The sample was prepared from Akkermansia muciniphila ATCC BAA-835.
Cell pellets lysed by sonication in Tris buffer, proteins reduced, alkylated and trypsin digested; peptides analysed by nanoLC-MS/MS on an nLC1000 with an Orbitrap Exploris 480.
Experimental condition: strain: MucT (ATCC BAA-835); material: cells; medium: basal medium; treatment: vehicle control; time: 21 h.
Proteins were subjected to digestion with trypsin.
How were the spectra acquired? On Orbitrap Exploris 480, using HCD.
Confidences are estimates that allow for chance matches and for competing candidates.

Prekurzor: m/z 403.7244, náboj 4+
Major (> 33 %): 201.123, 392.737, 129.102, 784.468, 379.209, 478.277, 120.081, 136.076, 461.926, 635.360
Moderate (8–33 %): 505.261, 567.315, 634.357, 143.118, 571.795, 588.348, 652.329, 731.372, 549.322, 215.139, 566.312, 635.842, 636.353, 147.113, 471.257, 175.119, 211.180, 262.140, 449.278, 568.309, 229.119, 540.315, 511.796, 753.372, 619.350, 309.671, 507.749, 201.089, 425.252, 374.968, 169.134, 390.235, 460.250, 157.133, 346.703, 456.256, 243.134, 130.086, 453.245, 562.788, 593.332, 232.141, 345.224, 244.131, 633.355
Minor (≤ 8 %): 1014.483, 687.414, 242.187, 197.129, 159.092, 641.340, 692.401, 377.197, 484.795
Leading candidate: DLLKKGGFTFDKDK, very strong
PTMs: none
Formula: C74H118N18O22
Matched intensity: 37%
Bond coverage: 11 of 13
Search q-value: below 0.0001
From protein: Carboxyl-terminal protease (Amuc_1631, B2UM07)
Species: Akkermansia muciniphila
Residues the ladder does not order: G6-F8
Fragment matches: 147.113 [y1 +K] | 262.140 [y2 +D] | 390.235 [y3 +K] | 505.261 [y4 +D] | 652.329 [y5 +F] | 753.372 [y6 +T] | 377.197 [y6++] | 1014.483 [y9 +GGF] | 507.749 [y9++] | 571.795 [y10++ +K] | 635.842 [y11++ +K] | 461.926 [y12+++ +L] | 374.968 [y13++++ +L] | 229.119 [b2 +DL] | 129.102 [y1-H2O] | 130.086 [y1-NH3] | 244.131 [y2-H2O] | 562.788 [y10-H2O++] | 201.123 [a2] | 120.081 [F immonium]
Further peaks fit a co-eluting peptide: LKGGDPYVFGR (3+, m/z 403.55): 175.119 [y1] | 232.141 [y2] | 242.187 [b2] | 379.209 [y3] | 471.257 [b5] | 478.277 [y4] | 568.309 [b6] | 641.340 [y5] | 731.372 [b7]